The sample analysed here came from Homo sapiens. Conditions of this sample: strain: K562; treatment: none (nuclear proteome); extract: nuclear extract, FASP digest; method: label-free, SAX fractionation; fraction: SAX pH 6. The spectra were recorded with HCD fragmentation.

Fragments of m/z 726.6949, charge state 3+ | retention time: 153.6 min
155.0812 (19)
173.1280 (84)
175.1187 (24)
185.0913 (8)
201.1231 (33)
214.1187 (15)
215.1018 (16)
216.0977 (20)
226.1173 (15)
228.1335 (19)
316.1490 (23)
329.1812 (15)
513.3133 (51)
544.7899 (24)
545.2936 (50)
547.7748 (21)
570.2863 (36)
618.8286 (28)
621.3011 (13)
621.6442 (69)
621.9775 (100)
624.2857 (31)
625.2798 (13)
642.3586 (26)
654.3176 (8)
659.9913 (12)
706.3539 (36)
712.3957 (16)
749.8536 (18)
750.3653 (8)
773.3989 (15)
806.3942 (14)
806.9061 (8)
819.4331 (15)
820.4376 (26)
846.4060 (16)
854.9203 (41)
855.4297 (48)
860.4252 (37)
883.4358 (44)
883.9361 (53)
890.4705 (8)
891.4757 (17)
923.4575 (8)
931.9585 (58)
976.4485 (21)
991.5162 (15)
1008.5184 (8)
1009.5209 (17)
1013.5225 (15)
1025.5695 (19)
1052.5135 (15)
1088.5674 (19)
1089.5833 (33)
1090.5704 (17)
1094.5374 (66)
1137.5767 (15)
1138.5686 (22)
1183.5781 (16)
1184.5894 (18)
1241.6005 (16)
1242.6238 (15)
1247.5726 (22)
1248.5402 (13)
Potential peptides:
1. SLDPGPLEQFPHSMEPQLR (very strong)
Precursor mass error: +2.4 ppm
Backbone bonds with an ion: 13 of 18
From protein: mRNA turnover protein 4 homolog (MRTO4, Q9UKD2)
Species: Homo sapiens
Precursor neutral mass: 2177.063 Da
Residues whose order the peaks leave open: S1-L2, E8-Q9, P11-H12, P16-L18
Identified fragments: 175.1187 [y1] | 513.3133 [y4] | 642.3586 [y5] | 773.3989 [y6] | 860.4252 [y7] | 1094.5374 [y9] | 547.7748 [y9++] | 1241.6005 [y10] | 621.3011 [y10++] | 749.8536 [y12++] | 806.3942 [y13++] | 854.9203 [y14++] | 883.4358 [y15++] | 931.9585 [y16++] | 621.6442 [y16+++] | 201.1231 [b2] | 316.1490 [b3] | 846.4060 [y14-NH3++] | 923.4575 [y16-NH3++] | 173.1280 [a2] | 621.9775 [y16+++ 13C] | 855.4297 [y14++ 13C] | 883.9361 [y15++ 13C]